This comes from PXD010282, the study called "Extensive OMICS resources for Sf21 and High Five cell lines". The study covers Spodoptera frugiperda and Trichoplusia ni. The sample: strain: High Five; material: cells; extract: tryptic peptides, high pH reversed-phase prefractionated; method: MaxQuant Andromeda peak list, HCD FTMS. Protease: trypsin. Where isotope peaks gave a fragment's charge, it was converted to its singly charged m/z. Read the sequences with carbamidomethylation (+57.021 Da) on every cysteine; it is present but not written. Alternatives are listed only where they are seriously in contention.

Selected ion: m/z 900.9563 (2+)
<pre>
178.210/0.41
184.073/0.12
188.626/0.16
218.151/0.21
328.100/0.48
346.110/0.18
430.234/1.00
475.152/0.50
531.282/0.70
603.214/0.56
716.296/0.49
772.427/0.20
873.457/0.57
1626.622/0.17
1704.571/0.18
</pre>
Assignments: 430.234 is y(4); 531.282 is y(5); 603.214 is b(5); 475.152 is b(4); 716.296 is b(6); 328.100 is b(3)-H2O; 218.151 is y(2); 772.427 is y(7); 346.110 is b(3)
Assignment: (-17.03)-QSM(+15.99)EQLSLIQITPDAK (almost certain)
Chemical formula: C77H129N19O28S
Precursor error: +0.3 ppm
Bond coverage: 8 of 15
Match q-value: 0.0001
Stretches of unproven order: Q1-M3, S7-I9, Q10-I11, P13-D14, A15-K16